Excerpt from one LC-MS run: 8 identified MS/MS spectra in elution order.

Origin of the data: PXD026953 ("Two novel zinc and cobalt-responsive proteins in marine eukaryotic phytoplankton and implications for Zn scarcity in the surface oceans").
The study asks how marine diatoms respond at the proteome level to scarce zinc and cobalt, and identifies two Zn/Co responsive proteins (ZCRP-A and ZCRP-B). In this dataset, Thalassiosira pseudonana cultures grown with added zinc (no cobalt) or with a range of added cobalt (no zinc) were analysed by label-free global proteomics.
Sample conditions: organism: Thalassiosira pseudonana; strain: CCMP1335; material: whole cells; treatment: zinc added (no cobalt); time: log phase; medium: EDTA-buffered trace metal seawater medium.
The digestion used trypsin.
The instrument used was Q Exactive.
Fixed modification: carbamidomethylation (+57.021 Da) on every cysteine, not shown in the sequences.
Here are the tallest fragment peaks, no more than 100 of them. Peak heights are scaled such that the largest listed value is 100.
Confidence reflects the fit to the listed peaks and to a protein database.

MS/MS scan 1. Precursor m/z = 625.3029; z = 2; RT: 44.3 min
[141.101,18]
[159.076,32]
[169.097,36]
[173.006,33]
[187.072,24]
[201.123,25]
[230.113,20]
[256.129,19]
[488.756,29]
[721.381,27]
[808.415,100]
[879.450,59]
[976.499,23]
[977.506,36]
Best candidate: ADSPASSSVSVSR (confidence 0.90)
Annotation: y7 at 721.38, y8 at 808.42, y9 at 879.45, y10 at 976.50, y10^2 at 488.76, b2 at 187.07, a2 at 159.08, internal-PA-CO at 141.10, internal-PA at 169.10, internal-SPA at 256.13

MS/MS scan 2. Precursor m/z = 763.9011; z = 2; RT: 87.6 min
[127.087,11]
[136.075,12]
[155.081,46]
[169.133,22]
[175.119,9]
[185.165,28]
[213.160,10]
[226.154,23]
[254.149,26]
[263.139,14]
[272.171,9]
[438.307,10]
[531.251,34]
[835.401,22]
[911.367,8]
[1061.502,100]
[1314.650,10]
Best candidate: LVGPVPENYGQTPR (confidence 0.90)
Annotation: y1 at 175.12, y2 at 272.17, y7 at 835.40, y9 at 1061.50, y9^2 at 531.25, y12 at 1314.65, b2 at 213.16, a2 at 185.17, internal-GP-CO at 127.09, internal-GP at 155.08, internal-VGP at 254.15, imm(Y) at 136.08

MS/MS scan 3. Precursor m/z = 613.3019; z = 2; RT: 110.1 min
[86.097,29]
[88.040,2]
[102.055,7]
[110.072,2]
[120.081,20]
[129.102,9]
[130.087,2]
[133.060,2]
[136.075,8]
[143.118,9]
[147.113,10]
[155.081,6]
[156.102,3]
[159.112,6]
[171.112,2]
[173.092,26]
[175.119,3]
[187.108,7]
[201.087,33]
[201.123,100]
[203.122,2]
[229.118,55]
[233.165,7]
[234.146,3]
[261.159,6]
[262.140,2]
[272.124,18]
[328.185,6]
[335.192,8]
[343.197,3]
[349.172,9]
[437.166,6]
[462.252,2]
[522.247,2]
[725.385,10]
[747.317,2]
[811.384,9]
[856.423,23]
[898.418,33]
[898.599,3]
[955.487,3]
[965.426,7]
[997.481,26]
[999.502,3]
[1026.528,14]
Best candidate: DIVSSDFISDK (confidence 0.99)
Annotation: y1 at 147.11, y2 at 262.14, y3 at 349.17, y4 at 462.25, y7 at 811.38, y8 at 898.42, y9 at 997.48, b2 at 229.12, b3 at 328.19, y1-H2O at 129.10, y1-NH3 at 130.09, a1 at 88.04, a2 at 201.12, internal-VS-CO at 159.11, internal-VS at 187.11, internal-FI-CO at 233.17, internal-FI at 261.16, internal-SSDF at 437.17, imm(L/I) at 86.10, imm(F) at 120.08

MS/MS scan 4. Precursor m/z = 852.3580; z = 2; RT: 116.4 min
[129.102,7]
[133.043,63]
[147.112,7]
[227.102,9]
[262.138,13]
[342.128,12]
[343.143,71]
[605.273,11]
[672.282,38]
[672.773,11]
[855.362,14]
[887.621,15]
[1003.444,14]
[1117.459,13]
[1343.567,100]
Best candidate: ISCPEDFSYDDLDK (confidence 0.90)
Annotation: y1 at 147.11, y2 at 262.14, y5 at 605.27, y7 at 855.36, y9 at 1117.46, y11 at 1343.57, y11^2 at 672.28, y1-H2O at 129.10, b3-H2O at 343.14, internal-PE at 227.10, internal-PED at 342.13, imm(C(cam)) at 133.04

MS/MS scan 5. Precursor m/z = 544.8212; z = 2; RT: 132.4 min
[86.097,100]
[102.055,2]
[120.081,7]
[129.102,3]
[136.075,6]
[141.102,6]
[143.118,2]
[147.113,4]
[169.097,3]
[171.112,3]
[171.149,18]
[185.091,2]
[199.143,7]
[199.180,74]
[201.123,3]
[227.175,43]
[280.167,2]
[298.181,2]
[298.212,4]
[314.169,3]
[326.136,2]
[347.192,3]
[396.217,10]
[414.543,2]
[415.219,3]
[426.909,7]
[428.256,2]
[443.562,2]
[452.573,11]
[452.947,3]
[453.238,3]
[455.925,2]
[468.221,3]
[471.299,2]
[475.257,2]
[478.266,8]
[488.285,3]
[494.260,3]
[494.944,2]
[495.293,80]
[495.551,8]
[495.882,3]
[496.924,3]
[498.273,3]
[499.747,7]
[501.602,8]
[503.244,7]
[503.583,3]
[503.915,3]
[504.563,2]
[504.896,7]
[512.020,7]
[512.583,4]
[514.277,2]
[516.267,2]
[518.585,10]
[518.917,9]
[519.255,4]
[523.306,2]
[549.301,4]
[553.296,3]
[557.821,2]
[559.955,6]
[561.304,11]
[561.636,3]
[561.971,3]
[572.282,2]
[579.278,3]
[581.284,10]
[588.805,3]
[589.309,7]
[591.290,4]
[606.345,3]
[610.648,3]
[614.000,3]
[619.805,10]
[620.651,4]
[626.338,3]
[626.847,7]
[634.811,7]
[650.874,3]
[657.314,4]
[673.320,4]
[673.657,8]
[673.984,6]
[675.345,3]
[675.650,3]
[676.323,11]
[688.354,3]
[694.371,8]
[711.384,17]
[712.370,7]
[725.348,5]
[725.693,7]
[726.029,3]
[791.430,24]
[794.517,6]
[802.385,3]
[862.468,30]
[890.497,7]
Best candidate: LIAPSIFAEK (confidence 0.99)
Annotation: y1 at 147.11, y3 at 347.19, y4 at 494.26, y6 at 694.37, y7 at 791.43, y7^2 at 396.22, y8 at 862.47, y9^2 at 488.29, b2 at 227.18, b3 at 298.21, y1-H2O at 129.10, a2 at 199.18, imm(L/I) at 86.10, imm(E) at 102.06, imm(F) at 120.08

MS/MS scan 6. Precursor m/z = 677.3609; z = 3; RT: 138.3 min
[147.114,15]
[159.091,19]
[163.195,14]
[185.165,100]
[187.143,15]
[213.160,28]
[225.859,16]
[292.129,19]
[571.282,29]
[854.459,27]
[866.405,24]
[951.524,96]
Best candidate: IVDTIYQVM(+15.99)PGILTEHGK (confidence 0.90)
Annotation: y1 at 147.11, y5 at 571.28, y9 at 951.52, b2 at 213.16, a2 at 185.17, internal-YQ at 292.13

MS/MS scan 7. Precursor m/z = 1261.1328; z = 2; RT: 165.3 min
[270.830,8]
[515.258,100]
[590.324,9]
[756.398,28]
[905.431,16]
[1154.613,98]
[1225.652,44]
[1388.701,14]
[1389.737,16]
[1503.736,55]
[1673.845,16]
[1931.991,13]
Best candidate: IVFTEEEGIDYAPTTVQLPGGER (confidence 0.90)
Annotation: y5 at 515.26, y7 at 756.40, y11 at 1154.61, y12 at 1225.65, y13 at 1388.70, y14 at 1503.74, y16 at 1673.85, b5 at 590.32, b8 at 905.43

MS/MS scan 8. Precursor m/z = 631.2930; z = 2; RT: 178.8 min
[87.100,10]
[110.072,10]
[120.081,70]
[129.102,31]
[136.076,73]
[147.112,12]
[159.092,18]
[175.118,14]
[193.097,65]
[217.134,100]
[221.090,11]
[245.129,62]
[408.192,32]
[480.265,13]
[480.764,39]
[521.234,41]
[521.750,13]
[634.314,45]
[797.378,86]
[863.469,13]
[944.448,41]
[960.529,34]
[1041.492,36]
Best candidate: GYPFYLWCR (confidence 0.99)
Annotation: y1 at 175.12, y3 at 521.23, y4 at 634.31, y5 at 797.38, y6 at 944.45, y7 at 1041.49, b2 at 221.09, a2 at 193.10, internal-PF-CO at 217.13, internal-PF at 245.13, internal-YPF at 408.19, imm(F) at 120.08, imm(Y) at 136.08, imm(W) at 159.09